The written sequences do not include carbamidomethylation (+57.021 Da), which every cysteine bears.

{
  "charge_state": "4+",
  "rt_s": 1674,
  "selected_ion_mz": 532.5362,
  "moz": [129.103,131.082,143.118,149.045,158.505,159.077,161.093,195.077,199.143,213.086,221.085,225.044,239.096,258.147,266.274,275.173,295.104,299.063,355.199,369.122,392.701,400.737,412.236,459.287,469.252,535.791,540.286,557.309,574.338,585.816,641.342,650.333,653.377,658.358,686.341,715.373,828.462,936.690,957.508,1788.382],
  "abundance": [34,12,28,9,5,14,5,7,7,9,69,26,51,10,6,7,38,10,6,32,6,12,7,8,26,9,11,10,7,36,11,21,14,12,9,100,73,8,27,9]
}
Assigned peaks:
| m/z | ion |
|---|---|
| 129.10 | y1-H2O |
| 131.08 | a2 |
| 159.08 | b2 |
| 258.15 | y2-NH3 |
| 275.17 | y2 |
| 412.24 | y3 |
| 469.25 | y4 |
| 540.29 | y5 |
| 557.31 | b5 |
| 585.82 | y12^2+ |
| 641.34 | y13-H2O^2+ |
| 650.33 | y13^2+ |
| 653.38 | y6 |
| 658.36 | b6 |
| 715.37 | b7 |
| 828.46 | b8 |
| 957.51 | b9 |
Peptide: GTIRETGLETSSGGKLAGHQK
Match probability: 99%
Molecular formula: C88H151N29O32; Calculated mass: 2126.1080 Da; Precursor error: +3.6 ppm; Residues the ladder does not order: G1-T2, I3-E5, T10-K15, Q20-K21

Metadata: Species: Homo sapiens. The protein sample was treated with trypsin for digestion. MS/MS fragmentation: HCD.